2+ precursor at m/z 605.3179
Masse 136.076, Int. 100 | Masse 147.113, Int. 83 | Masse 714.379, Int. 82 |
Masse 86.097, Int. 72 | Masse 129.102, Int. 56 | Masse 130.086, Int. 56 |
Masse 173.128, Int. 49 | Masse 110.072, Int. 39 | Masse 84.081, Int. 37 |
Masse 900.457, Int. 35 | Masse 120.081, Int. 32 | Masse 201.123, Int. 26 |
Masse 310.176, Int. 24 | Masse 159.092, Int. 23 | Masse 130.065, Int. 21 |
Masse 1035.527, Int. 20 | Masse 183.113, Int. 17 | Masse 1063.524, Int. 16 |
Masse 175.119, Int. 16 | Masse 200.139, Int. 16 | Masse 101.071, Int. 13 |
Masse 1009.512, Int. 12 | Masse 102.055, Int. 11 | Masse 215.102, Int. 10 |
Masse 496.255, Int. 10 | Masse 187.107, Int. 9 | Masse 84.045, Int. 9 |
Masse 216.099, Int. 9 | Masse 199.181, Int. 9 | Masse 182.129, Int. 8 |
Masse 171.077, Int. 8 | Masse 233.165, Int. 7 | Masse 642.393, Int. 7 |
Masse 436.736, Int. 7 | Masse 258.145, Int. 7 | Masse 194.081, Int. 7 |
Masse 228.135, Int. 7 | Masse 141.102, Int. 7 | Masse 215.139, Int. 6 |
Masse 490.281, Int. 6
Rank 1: TVIREDWYK
Probability: 98%
Elemental formula: C56H84N14O16; Theoretical neutral mass: 1208.6190 Da; Mass error: +1.9 ppm; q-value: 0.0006
Fragment ions:
mz,ion
136.076,immonium Y
147.113,y1
714.379,b6
86.097,immonium L/I
129.102,y1-H2O
130.086,y1-NH3
173.128,a2
84.081,immonium K-NH3
900.457,b7
201.123,b2
310.176,y2
159.092,immonium W
1035.527,a8
183.113,b2-H2O
1063.524,b8
1009.512,y7
102.055,immonium E
496.255,y3
84.045,immonium E-H2O

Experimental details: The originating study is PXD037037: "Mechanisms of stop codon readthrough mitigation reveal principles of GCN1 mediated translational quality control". Organisms in this study: Caenorhabditis elegans and Homo sapiens. The proteins were cleaved with trypsin. Fragmentation was carried out by HCD, with Q Exactive HF as the instrument.